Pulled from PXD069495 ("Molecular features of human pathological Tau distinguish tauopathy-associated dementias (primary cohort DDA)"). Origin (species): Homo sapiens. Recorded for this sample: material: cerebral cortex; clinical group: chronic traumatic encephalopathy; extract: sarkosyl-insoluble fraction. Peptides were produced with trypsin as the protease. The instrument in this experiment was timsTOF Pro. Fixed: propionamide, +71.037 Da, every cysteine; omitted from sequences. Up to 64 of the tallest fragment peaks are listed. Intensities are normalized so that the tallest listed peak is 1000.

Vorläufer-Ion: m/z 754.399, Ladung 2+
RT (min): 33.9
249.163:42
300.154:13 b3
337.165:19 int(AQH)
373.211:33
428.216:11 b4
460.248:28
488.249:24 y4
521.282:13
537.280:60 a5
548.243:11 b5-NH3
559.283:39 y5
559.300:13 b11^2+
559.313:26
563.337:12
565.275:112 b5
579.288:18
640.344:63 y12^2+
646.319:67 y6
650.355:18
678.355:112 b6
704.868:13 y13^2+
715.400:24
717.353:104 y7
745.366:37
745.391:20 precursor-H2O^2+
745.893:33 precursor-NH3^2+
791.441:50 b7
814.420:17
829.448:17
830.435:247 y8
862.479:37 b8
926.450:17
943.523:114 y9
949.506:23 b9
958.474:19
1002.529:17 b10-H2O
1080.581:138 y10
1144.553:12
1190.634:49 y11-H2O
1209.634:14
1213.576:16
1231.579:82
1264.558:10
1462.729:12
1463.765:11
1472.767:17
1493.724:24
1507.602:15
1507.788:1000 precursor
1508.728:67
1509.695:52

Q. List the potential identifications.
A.
#1 VEAQHILASAPTDR (confidence 0.99)
Likely also present: YLSGEENGVVSPEK [z=2] - y3 373.211; y5 559.313; y7 715.400; y8 829.448; y11 1144.553; y12 1231.579